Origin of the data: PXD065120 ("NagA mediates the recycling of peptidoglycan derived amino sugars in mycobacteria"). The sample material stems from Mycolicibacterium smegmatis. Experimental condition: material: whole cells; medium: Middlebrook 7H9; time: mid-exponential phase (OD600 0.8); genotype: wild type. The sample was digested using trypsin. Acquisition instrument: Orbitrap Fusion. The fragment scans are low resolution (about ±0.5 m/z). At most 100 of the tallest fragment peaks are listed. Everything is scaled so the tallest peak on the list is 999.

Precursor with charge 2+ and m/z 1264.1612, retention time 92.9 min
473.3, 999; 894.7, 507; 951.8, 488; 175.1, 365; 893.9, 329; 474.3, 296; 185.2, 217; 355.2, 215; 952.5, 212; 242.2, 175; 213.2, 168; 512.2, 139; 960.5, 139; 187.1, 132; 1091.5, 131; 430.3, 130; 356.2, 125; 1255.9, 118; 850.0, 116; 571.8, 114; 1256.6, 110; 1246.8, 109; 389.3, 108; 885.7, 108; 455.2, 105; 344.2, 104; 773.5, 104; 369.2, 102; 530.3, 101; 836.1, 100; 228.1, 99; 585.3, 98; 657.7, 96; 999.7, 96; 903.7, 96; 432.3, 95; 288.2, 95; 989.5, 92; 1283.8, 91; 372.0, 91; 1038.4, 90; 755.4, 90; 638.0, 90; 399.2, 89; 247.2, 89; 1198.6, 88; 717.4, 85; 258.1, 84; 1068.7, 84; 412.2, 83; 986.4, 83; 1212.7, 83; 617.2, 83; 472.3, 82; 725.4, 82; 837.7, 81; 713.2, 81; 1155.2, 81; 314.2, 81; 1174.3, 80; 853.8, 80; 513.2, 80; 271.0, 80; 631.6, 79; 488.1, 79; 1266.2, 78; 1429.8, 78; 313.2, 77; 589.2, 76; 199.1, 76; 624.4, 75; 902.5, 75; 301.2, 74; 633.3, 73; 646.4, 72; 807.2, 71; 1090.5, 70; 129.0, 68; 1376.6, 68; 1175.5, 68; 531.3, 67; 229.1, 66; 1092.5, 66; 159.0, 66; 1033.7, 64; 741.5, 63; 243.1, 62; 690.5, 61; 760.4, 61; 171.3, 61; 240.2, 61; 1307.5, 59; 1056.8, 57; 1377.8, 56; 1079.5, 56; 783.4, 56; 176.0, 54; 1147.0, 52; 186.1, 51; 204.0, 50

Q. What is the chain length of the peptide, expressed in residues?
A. Number of residues: 22.

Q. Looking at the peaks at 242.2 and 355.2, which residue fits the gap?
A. The spacing comes out at 113.0. That corresponds to leucine or isoleucine (L/I), residue mass 113.1.

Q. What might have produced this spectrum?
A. IQLVGDDLFVTNPERLEDGIQR (prob. 99%)

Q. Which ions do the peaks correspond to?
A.
ion	m/z
y4	473.3
y16²⁺	951.8
y1	175.1
y15²⁺	893.9
y4 isotope	474.3
b3	355.2
b2	242.2
y4-H2O	455.2
y3-NH3	399.2
y6	717.4
y8	986.4
y10	1212.7
y14²⁺ or b8-NH3	837.7
b7	741.5

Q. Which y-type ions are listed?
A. y1, y4, y6, y8, y10, y15 and y16.

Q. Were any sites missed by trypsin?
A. Missed after R15; count 1.

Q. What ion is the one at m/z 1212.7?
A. The signal at m/z 1212.7 corresponds to y10, namely the last 10 residues (PERLEDGIQR), charge 1+.

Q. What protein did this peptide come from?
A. Enolase (eno, A0R3B8), residues 305 to 326.